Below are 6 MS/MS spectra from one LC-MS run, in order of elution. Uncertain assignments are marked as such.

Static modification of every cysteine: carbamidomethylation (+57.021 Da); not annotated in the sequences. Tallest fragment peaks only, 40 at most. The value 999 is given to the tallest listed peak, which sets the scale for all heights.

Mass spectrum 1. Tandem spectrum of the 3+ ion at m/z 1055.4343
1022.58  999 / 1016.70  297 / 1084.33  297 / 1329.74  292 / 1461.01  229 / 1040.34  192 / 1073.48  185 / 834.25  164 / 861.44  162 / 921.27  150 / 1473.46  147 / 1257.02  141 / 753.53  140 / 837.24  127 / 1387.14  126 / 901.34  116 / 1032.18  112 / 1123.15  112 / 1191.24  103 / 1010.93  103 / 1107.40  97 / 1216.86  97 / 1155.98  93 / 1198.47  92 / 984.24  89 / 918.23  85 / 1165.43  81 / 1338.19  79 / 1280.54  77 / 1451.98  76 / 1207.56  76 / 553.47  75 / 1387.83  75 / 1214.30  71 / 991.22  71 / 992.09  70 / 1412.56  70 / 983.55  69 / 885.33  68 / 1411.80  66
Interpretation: LEETEVRS(ph)VAS(ph)NQSEMEYSSLQDM(ox)PK picked at isotope +1, 20% / LEET(ph)EVRSVAS(ph)NQSEMEYSSLQDM(ox)PK picked at isotope +1, 15% / LEETEVRS(ph)VASNQS(ph)EMEYSSLQDM(ox)PK picked at isotope +1, 15% / LEET(ph)EVRSVASNQS(ph)EMEYSSLQDM(ox)PK picked at isotope +1, 15%
Positional isomers that this scan does not fully resolve.
Peak identities for the first candidate:
1022.58  prec-H3PO4³⁺
1084.33  y9
1329.74  b22²⁺
1461.01  y24²⁺ or b24²⁺
1040.34  b17²⁺
834.25  y7
861.44  b15-H3PO4²⁺
921.27  y8
1473.46  y12
753.53  b13-H3PO4²⁺
837.24  b14-NH3²⁺ or b14-H2O²⁺
1387.14  b23²⁺
901.34  b15-H2O²⁺
1216.86  b21-H3PO4²⁺
1165.43  b19²⁺
1338.19  b23-H3PO4²⁺
1280.54  b22-H3PO4²⁺
991.22  b17-H3PO4²⁺
1412.56  y24-H3PO4²⁺

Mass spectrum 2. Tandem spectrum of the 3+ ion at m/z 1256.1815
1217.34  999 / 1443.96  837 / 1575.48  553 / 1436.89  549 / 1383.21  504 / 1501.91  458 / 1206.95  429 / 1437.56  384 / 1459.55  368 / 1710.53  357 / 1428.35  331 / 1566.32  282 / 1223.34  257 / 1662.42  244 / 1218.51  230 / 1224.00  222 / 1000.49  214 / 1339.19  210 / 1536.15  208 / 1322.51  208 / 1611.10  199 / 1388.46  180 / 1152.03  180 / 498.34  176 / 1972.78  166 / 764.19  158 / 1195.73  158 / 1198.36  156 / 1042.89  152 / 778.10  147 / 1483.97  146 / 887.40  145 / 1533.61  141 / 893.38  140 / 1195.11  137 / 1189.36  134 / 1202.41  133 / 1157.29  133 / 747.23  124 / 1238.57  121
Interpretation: ETDEAAFEPDYNES(ph)DSESNVSVKEEEAVAS(ph)ISK picked at isotope +1, 10% / ETDEAAFEPDYNES(ph)DSESNVSVKEEEAVASIS(ph)K picked at isotope +1, 10% / ETDEAAFEPDYNESDS(ph)ESNVSVKEEEAVAS(ph)ISK picked at isotope +1, 5% / ETDEAAFEPDYNESDS(ph)ESNVSVKEEEAVASIS(ph)K picked at isotope +1, 5%
Positional isomers that this scan does not fully resolve.
Peak identities for the first candidate:
1575.48  y27²⁺
1436.89  y25²⁺
1501.91  y26²⁺
1710.53  b30²⁺ or y30²⁺
1428.35  y25-H2O²⁺
1566.32  y27-H2O²⁺
1223.34  prec-H3PO4³⁺
1322.51  y23-NH3²⁺ or y23-H2O²⁺
1611.10  y28²⁺
1388.46  y24²⁺ or y25-H3PO4²⁺
1972.78  y18
764.19  b7
893.38  b8

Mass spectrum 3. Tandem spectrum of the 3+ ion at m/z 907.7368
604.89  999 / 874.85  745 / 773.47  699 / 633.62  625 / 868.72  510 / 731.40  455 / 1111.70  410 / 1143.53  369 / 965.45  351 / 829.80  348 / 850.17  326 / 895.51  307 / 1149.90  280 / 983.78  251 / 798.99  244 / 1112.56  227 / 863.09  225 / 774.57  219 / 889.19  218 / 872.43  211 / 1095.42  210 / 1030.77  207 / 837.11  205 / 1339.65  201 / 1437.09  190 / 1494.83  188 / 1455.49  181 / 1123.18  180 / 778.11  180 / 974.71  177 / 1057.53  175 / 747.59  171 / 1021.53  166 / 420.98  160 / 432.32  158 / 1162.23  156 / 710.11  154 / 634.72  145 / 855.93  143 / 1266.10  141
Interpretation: ESQMT(ph)PSHGGS(ph)PVGPPQLPIMGSLR picked at isotope +1, 40% / ESQMT(ph)PS(ph)HGGSPVGPPQLPIMGSLR picked at isotope +1, 15% / ESQMTPS(ph)HGGS(ph)PVGPPQLPIMGSLR picked at isotope +1, 15% / ES(ph)QMTPSHGGS(ph)PVGPPQLPIMGSLR picked at isotope +1, 10%
Positional isomers that this scan does not fully resolve.
Peak identities for the first candidate:
604.89  y11²⁺
874.85  prec-H3PO4³⁺
773.47  y7
633.62  y12²⁺
868.72  b17-H3PO4²⁺
731.40  y14²⁺
1111.70  y10
965.45  b18-H2O²⁺
983.78  y20-H3PO4²⁺ or y19²⁺
1112.56  y10 iso1
863.09  y17-H2O²⁺
774.57  y7 iso1
872.43  y17²⁺
1030.77  b20-H3PO4²⁺
1455.49  b13
1123.18  y21²⁺
974.71  b18²⁺
432.32  y4

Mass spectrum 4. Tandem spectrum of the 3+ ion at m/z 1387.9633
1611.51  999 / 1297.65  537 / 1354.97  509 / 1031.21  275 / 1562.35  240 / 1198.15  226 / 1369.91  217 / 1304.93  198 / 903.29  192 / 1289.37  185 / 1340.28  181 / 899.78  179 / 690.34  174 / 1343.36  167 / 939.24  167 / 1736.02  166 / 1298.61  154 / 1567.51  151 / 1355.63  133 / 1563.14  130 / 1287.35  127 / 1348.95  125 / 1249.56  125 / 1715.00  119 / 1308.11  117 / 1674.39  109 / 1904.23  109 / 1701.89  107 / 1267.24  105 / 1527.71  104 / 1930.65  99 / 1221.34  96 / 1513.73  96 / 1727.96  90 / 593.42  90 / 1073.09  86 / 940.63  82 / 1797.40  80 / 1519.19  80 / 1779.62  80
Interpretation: TEAPAPASTIPQESWPGPTT(ph)PS(ph)PTSRPPWAVDPAFAER picked at isotope +2, 15% / TEAPAPASTIPQESWPGPTT(ph)PSPTS(ph)RPPWAVDPAFAER picked at isotope +2, 15% / TEAPAPASTIPQ(deam)ESWPGPT(ph)TPSPT(ph)SRPPWAVDPAFAER picked at isotope +1, 10% / TEAPAPASTIPQESWPGPTT(ph)PSPT(ph)SRPPWAVDPAFAER picked at isotope +2, 5%
Peak identities for the first candidate:
1611.51  y28²⁺
1297.65  y23²⁺
1354.97  prec-H3PO4³⁺
1031.21  y18²⁺
1562.35  y28-H3PO4²⁺ or y27²⁺
690.34  y6
939.24  b10
1736.02  b32²⁺
1355.63  y12
1513.73  y27-H3PO4²⁺
593.42  y5
1779.62  y16-NH3

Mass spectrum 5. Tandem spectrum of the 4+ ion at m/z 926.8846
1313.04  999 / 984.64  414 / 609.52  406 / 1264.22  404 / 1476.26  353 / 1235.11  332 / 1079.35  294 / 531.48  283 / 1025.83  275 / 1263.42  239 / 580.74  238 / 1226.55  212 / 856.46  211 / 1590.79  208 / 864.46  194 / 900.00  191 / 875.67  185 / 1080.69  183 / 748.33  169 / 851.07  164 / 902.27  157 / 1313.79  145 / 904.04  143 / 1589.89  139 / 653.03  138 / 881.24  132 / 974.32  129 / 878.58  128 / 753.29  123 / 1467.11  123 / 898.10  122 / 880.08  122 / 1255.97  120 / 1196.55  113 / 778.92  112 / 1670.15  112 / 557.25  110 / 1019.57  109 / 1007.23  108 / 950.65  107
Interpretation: SAFKLDS(ph)DS(ph)DEEDAQFFSMASGVPQTPAPEPSR picked at isotope +1, 20% / S(ph)AFKLDS(ph)DSDEEDAQFFSMASGVPQTPAPEPSR picked at isotope +1, 15% / S(ph)AFKLDSDS(ph)DEEDAQFFSMASGVPQTPAPEPSR picked at isotope +1, 10% / SAFKLDSDS(ph)DEEDAQFFS(ph)MASGVPQTPAPEPSR picked at isotope +1, 10%
Positional isomers that this scan does not fully resolve.
Peak identities for the first candidate:
1313.04  b23²⁺
1264.22  b23-H3PO4²⁺
1476.26  b26²⁺
1235.11  b21²⁺
1079.35  y10
1263.42  b22²⁺
900.00  b15²⁺
851.07  b15-H3PO4²⁺
902.27  prec-H3PO4⁴⁺
753.29  y7
1467.11  b26-H2O²⁺
880.08  y17²⁺

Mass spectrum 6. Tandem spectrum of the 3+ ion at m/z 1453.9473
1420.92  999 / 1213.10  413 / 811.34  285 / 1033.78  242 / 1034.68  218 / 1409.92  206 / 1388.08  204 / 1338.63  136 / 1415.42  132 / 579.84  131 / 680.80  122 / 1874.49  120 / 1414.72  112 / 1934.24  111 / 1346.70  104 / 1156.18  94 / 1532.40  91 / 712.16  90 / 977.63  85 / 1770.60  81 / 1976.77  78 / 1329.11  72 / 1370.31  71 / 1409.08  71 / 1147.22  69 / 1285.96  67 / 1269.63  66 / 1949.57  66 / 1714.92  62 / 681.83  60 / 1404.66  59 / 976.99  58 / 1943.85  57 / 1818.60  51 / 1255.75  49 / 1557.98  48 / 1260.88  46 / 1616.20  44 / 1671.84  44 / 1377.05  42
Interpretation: YIESPLES(ph)ES(ph)PNDSLILEDDSEDFISDNREEN(deam)QNVR picked at isotope +1, 20% / YIESPLES(ph)ES(ph)PNDSLILEDDSEDFISDNREENQN(deam)VR picked at isotope +1, 15% / YIESPLES(ph)ES(ph)PNDSLILEDDSEDFISDN(deam)REENQNVR picked at isotope +1, 15% / YIES(ph)PLESES(ph)PNDSLILEDDSEDFISDNREENQNVR picked at isotope +2, 10%
Peak identities for the first candidate:
1420.92  prec-H3PO4³⁺
1213.10  y20²⁺
811.34  y13²⁺ or b13²⁺
1934.24  y32²⁺
1156.18  y19²⁺
1532.40  y26²⁺
1329.11  y34-H3PO4³⁺
1285.96  y33-H3PO4³⁺
1269.63  y21²⁺
976.99  y16²⁺
1616.20  y27²⁺
1671.84  y28-H2O²⁺

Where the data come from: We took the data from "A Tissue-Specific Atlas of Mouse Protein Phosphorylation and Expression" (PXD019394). Sample organism: Mus musculus. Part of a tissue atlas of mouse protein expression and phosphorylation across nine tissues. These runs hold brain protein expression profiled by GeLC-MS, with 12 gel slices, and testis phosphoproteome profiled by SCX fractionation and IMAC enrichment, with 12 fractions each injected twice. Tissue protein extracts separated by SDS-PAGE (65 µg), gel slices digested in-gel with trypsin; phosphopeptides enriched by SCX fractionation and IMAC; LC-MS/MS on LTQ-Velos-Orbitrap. Conditions of this sample: run type: fraction series; material: testis; extract: phosphopeptides, SCX-IMAC enrichment; fraction: 4. Digestion protease: trypsin. Fragmentation: CID. Fragment masses are of low resolution, good to about 0.5 m/z.